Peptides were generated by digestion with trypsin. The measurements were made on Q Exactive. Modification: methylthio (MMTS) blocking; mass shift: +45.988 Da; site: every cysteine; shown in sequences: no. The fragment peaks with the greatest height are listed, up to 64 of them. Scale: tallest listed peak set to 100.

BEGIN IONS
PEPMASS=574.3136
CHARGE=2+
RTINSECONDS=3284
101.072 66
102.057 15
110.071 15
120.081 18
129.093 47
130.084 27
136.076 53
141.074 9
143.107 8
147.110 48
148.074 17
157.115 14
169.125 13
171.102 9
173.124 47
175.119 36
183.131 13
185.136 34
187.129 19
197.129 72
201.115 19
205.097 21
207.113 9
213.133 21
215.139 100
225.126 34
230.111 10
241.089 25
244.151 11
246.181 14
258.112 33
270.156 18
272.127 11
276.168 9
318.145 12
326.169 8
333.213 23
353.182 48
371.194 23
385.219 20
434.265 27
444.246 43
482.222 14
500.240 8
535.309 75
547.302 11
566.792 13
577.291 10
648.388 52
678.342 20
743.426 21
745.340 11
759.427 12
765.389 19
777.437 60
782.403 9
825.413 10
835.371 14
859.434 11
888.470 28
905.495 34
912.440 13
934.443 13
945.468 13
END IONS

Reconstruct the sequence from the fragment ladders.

The precursor's neutral mass is 1146.613 Da, given m/z 574.3136 and charge 2+.

Here is the y series, read from the C-terminus and starting from water plus a proton (19.018):
y1 147.110: +128.092 = K
y2 246.181: +99.071 = V
y3 333.213: +87.032 = S
y4 434.265: +101.052 = T
y5 535.309: +101.044 = T
y6 648.388: +113.079 = L/I
y7 777.437: +129.049 = E
y8 905.495: +128.058 = Q
Last y -> MH+ (whole peptide): 242.12 = a gap, perhaps E + L/I, or K + N

b fragments, read from the N-terminus, starting with one proton (1.007):
b ion 371.194: +370.187 = an unresolved gap
b ion 500.240: +129.046 = E

Sequence with mass gaps: <gap 242.12>QELTTSVK. Any L could be I.

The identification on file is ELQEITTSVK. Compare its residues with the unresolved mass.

Gap 242.12 -> EL (242.127)
The peptide's calculated mass is 1146.613 Da.

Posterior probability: 99%
Peak labels: 101.072: Q immonium | 102.057: a1 | 147.110: y1 | 215.139: a2 | 225.126: b2-H2O | 246.181: y2 | 333.213: y3 | 353.182: b3-H2O | 371.194: b3 | 434.265: y4 | 444.246: y8-H2O^2 | 482.222: b4-H2O | 500.240: b4 | 535.309: y5 | 648.388: y6 | 759.427: y7-H2O | 777.437: y7 | 888.470: y8-NH3 | 905.495: y8